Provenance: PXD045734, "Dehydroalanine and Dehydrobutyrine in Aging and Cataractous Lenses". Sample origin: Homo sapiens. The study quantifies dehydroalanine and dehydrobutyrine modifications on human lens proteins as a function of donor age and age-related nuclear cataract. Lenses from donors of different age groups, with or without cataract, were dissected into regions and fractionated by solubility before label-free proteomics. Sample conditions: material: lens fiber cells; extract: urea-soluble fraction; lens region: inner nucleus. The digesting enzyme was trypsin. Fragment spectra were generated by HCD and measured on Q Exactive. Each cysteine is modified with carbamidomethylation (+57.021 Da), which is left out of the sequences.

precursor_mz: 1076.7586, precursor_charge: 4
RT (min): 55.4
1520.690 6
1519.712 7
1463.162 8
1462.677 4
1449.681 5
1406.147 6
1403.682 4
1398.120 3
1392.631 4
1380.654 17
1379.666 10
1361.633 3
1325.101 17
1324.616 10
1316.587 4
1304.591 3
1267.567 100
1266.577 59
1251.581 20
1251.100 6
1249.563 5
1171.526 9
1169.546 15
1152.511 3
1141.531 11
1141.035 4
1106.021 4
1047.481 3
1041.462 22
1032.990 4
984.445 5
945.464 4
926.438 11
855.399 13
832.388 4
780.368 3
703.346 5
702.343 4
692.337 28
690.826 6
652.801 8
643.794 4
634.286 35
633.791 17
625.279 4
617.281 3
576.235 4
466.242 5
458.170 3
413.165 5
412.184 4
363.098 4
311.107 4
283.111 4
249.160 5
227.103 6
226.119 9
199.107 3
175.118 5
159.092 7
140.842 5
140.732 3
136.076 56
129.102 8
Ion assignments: 175.118 [y1 +R]; 466.242 [y3 +YQ]; 692.337 [y5 +PE]; 855.399 [y6 +Y]; 984.445 [y7 +E]; 1041.462 [y8 +G]; 1266.577 [y10 +PQ]; 633.791 [y10++]; 1379.666 [y11 +L]; 363.098 [b3 +CN[Deamidated]S]; 703.346 [b6 +IKV]; 832.388 [b7 +E]; 1047.481 [b10 +GGT]; 617.281 [b11++ +W]; 1304.591 [b12 +A]; 652.801 [b12++]; 1403.682 [b13 +V]; 702.343 [b13++]; 926.438 [b16++ +YER]; 1106.021 [b19++ +PN[Deamidated]F]; 1141.531 [b20++ +A]; 780.368 [b21+++ +G]; 1251.581 [b22++ +Y]; 1325.101 [b23++ +M[Oxidation]]; 1463.162 [b25++ +YI]; 1519.712 [b26++ +L]; 1152.511 [y9-NH3]; 1249.563 [y10-NH3]; 625.279 [y10-NH3++]; 1361.633 [y11-H2O]; 1169.546 [y19-H2O++]; 458.170 [b4-H2O]; 643.794 [b12-H2O++]; 1316.587 [b23-NH3++]; 1398.120 [b24-NH3++]; 199.107 [int PE-CO]; 226.119 [int PQ]; 227.103 [int PE]; 283.111 [int YM[Oxidation]-CO]; 311.107 [int YM[Oxidation]]; 412.184 [int PQGE]; 136.076 [immonium Y]; 159.092 [immonium W]
Candidate peptides:
- CN[Deamidated]SIKVEGGTWAVYERPN[Deamidated]FAGYM[Oxidation]YILPQGEYPEYQR, probability 0.65
- CN[Deamidated]SIKVEGGTWAVYERPNFAGYM[Oxidation]YILPQGEYPEYQR via the M+1 peak, probability 0.30
Source protein: Gamma-crystallin S (CRYGS, P22914)
Location: 37-72
Species: Homo sapiens
Observed mass: 4303.005 Da